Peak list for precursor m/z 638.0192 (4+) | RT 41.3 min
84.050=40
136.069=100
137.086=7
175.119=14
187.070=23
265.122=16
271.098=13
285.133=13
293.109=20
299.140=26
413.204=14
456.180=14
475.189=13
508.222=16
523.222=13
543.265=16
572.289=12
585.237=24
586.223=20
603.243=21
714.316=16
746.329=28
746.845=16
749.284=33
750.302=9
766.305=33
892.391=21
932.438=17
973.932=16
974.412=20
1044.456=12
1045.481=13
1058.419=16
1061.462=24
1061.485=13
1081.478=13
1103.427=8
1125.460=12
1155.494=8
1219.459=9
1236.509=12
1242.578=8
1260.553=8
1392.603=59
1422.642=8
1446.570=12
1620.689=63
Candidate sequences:
- DASNSQYYEVDSEEGEWNRDR	99%
Modified residues: none; Formula: C105H149N31O44; Calculated mass: 2548.0375 Da; Cleavages seen: 11 of 20; Source protein: Glutamine synthetase (glnA, P94845); Protein positions: 152-172; Species: Helicobacter pylori; Measured neutral mass: 2548.048 Da; Order not shown by the fragments: D1-A2, S3-N4, D11-E13, G15-D20
Ion assignments: y1 175.12, b2 187.07, int. YYE 456.18, b5 475.19, y4-NH3 543.27, b6-H2O 585.24, b6-NH3 586.22, b6 603.24, y12 2+ 746.33, b7-NH3 749.28, b7 766.31, y14 2+ 892.39, y7 932.44, y15 2+ 973.93, y8-NH3 1044.46, b9 1058.42, y8 1061.49, y17 2+ 1081.48, y10-NH3 1260.55, y11 1392.60, y13 1620.69

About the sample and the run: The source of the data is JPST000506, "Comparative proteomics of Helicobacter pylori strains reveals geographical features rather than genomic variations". Experimental condition: organism: Helicobacter pylori. The protein sample was treated with trypsin for digestion.